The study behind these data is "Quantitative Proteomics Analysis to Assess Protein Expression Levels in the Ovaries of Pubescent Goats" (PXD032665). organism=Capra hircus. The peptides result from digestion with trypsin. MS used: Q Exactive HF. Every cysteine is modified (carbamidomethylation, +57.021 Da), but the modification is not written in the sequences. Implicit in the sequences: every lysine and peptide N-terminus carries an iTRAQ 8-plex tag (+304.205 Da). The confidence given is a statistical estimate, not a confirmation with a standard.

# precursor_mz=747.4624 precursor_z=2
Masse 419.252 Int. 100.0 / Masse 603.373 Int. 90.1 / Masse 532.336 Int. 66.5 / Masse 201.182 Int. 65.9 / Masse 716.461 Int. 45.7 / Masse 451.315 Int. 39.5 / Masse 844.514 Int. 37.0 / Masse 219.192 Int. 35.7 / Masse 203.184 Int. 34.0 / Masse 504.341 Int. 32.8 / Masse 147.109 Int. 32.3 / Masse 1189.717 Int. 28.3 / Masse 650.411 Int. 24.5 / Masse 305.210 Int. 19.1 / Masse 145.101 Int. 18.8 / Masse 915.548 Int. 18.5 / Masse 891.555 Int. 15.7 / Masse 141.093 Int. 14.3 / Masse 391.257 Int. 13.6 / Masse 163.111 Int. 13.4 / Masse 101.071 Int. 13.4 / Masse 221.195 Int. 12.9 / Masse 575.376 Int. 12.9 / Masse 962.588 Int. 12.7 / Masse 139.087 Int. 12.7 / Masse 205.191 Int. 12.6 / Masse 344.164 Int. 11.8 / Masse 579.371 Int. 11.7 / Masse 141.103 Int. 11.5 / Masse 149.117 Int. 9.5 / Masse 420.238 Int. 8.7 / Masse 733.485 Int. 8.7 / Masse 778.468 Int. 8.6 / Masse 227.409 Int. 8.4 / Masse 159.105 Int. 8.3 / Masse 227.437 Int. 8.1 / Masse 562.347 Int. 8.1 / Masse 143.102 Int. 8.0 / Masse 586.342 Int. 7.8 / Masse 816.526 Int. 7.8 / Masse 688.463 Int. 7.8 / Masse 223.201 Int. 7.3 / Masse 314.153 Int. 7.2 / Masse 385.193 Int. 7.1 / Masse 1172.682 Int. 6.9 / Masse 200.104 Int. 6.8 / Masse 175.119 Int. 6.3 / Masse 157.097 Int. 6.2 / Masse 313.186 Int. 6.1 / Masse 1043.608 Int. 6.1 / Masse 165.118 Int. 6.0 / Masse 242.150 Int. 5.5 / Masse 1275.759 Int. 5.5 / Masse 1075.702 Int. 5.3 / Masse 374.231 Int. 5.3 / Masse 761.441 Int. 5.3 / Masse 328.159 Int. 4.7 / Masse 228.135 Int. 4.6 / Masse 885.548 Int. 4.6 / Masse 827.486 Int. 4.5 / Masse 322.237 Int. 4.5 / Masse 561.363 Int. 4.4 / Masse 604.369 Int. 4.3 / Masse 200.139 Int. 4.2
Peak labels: y(1) 451.315 | y(2) 579.371 | y(3) 650.411 | y(4) 778.468 | y(5) 891.555 | y(6) 962.588 | b(1) 419.252 | b(2) 532.336 | b(3) 603.373 | b(4) 716.461 | b(5) 844.514 | b(6) 915.548 | b(7) 1043.608 | y(2)-H2O 561.363 | y(2)-NH3 562.347 | y(4)-NH3 761.441 | b(3)-NH3 586.342 | b(5)-NH3 827.486 | a(1) 391.257 | a(2) 504.341 | a(3) 575.376 | a(4) 688.463 | internal-LQ 242.150 | internal-ALQ 313.186 | internal-QAQ 328.159 | immonium Q 101.071 | intact tag 305.210
First choice: NLALQAQK
ID confidence: 99%
Mods: only the fixed ones | Chemical formula: C52[13C]14H116N18[15N]2O18 | Matched intensity: 57% | Bond coverage: 7 of 7 | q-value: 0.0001 | Observed mass: 1492.910 Da | Stretches of unproven order: none